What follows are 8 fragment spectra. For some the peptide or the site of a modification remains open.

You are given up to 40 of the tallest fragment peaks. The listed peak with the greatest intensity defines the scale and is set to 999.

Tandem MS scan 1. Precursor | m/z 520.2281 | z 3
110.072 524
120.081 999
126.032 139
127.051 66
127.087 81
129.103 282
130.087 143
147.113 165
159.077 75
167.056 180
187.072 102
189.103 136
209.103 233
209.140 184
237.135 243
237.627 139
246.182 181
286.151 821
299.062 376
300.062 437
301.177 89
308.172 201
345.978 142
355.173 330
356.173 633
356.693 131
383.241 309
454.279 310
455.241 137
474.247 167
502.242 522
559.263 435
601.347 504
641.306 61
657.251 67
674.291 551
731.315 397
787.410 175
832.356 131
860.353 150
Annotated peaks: 110.072 imm H, 120.081 imm F, 129.103 y1-H2O, 130.087 y1-NH3, 147.113 y1, 159.077 GE-CO internal, 187.072 GE internal, 209.103 AH internal, 209.140 HV-CO internal, 237.135 HV internal, 246.182 y2, 286.151 b2, 301.177 y5^2, 308.172 AHV internal, 355.173 b3-H3PO4, 356.173 FAH internal, 356.693 y6-H2O^2, 383.241 y3, 454.279 y4, 455.241 FAHV internal, 502.242 b4-H3PO4, 559.263 b5-H3PO4, 601.347 y5, 674.291 b6-H3PO4, 731.315 b7-H3PO4, 787.410 y7, 860.353 b8-H3PO4
Candidates, best first: {"RES(ph)FGDGEFAHVK": 0.99}
Backbone bonds with an ion: 7 of 12

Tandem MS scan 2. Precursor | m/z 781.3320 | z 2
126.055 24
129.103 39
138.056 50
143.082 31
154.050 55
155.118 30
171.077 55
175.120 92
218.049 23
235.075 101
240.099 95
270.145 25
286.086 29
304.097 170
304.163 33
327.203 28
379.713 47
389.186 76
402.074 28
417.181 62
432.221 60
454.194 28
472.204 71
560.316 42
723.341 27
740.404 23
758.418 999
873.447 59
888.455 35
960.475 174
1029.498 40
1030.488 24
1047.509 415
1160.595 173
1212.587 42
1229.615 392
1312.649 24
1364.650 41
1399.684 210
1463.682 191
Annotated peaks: 171.077 b2-CH4SO, 175.120 y1, 235.075 b2, 304.097 b3-H3PO4, 304.163 y2, 327.203 PTK internal, 379.713 y6^2, 402.074 b3, 417.181 b4-H3PO4, 432.221 y3, 560.316 y4, 740.404 y6-H2O, 758.418 y6, 873.447 y7, 960.475 y8, 1029.498 y9-H2O, 1030.488 y9-NH3, 1047.509 y9, 1160.595 y10, 1229.615 y11-H3PO4
Candidates, best first: {"SM(ox)S(ph)LSSDPTKQER": 0.98}
Backbone bonds with an ion: 10 of 12

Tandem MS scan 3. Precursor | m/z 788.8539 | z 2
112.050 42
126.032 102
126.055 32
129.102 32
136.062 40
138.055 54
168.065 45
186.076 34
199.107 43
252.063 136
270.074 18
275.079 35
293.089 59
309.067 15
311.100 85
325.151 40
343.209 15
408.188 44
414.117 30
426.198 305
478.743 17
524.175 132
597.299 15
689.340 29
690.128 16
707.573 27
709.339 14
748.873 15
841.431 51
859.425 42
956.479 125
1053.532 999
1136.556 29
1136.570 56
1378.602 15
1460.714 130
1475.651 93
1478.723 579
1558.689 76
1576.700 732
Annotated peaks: 199.107 b2, 325.151 b4-H2O, 343.209 y3, 426.198 b5-H3PO4, 478.743 y10^2, 524.175 b5, 597.299 y13-H3PO4^2, 689.340 y15-H3PO4^2, 859.425 y9, 956.479 y10, 1053.532 y11, 1136.570 y12-H3PO4, 1378.602 y14, 1475.651 y15, 1576.700 precursor
Candidates, best first: {"TPSGT(ph)PPPSGSSTPAR": 0.95}
Backbone bonds with an ion: 6 of 15

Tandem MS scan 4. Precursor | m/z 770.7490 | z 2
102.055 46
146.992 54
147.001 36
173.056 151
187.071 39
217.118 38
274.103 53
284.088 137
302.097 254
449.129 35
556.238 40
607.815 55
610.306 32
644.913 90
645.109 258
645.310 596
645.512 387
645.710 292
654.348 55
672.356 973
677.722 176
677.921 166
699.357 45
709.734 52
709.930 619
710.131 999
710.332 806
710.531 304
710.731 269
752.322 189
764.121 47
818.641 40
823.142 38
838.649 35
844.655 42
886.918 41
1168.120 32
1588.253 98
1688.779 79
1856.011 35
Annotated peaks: none made
Candidates, best first: unknown

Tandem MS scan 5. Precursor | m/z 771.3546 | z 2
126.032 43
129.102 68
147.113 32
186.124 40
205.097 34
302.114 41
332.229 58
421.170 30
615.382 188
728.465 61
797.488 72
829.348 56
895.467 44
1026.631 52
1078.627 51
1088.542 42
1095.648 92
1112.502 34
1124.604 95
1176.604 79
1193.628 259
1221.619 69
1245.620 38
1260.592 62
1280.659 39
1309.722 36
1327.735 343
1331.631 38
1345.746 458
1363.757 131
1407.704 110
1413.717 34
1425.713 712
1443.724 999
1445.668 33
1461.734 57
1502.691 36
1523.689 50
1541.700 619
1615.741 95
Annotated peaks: 129.102 y1-H2O, 147.113 y1, 332.229 y3, 421.170 b4-H3PO4, 615.382 y6, 728.465 y7, 797.488 y8-H3PO4, 829.348 b7-H3PO4, 895.467 y8, 1026.631 y10-H3PO4, 1112.502 b10-H3PO4, 1124.604 y10, 1193.628 y11-H3PO4, 1280.659 y12-H3PO4, 1541.700 precursor
Candidates, best first: {"YSS(ph)TKS(ph)LPSVGKK": 0.75, "YS(ph)STKS(ph)LPSVGKK": 0.25}
These differ only in where the modification sits.

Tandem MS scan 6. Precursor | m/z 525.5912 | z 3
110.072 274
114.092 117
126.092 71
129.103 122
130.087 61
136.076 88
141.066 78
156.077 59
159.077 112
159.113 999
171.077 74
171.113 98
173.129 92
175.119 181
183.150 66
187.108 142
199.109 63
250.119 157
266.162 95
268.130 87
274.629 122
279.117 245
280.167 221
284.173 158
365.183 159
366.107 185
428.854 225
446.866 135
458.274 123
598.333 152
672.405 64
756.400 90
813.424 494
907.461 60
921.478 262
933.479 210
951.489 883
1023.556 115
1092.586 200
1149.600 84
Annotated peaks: 110.072 imm H, 129.103 y1-H2O, 130.087 y1-NH3, 159.113 a2, 187.108 b2, 266.162 y2-H2O, 284.173 y2, 366.107 PTS(ph) internal, 598.333 y5, 756.400 y7, 813.424 y8, 1023.556 y10, 1092.586 y11-H3PO4
Candidates, best first: {"SVPTS(ph)PLGSANSLHK": 0.95, "SVPT(ph)SPLGSANSLHK": 0.05}
These differ only in where the modification sits.
Backbone bonds with an ion: 6 of 14

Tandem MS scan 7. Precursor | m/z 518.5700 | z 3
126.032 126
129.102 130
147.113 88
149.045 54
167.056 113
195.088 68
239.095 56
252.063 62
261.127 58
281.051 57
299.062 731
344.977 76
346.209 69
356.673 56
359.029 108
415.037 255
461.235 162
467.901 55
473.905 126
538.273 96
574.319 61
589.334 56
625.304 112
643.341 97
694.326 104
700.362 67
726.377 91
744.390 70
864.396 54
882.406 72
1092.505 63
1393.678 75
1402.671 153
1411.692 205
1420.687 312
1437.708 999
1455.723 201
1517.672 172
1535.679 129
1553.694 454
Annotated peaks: 129.102 y1-H2O, 147.113 y1, 261.127 b5-NH3^2, 346.209 y3, 356.673 b7^2, 461.235 y4, 538.273 b5, 574.319 y5, 625.304 b6, 643.341 y6-H3PO4, 694.326 b7-H2O, 744.390 y7-H3PO4, 882.406 b9-H3PO4, 1553.694 precursor
Candidates, best first: {"KGHSQSSTS(ph)LDAQK": 0.80, "KGHSQSST(ph)SLDAQK": 0.10, "KGHSQSS(ph)TSLDAQK": 0.05}
These differ only in where the modification sits.

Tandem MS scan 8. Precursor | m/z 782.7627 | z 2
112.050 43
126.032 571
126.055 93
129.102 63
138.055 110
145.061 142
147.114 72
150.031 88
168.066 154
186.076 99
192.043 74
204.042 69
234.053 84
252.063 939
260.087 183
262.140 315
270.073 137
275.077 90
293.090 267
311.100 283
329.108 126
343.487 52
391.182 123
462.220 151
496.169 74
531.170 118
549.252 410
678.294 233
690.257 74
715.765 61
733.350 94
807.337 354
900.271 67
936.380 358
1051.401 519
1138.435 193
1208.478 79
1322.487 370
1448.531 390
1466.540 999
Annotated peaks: 129.102 y1-H2O, 145.061 b2, 147.114 y1, 260.087 b3, 262.140 y2, 329.108 b4-H3PO4, 391.182 y3, 462.220 y4, 531.170 b6-H3PO4, 549.252 y5, 678.294 y6, 690.257 y13-H3PO4^2, 807.337 y7, 936.380 y8, 1051.401 y9, 1138.435 y10, 1322.487 y12-H3PO4
Candidates, best first: {"SGDS(ph)SDEEESAEDK": 0.95}
Backbone bonds with an ion: 12 of 13

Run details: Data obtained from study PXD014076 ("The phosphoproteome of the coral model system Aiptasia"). The material is from Exaiptasia diaphana. Sample conditions: material: whole anemones; extract: TiO2 phosphopeptide enrichment after high pH fractionation. Digestion: trypsin. Multiply charged fragments may be listed at their singly charged m/z, since the data were charge-deconvoluted.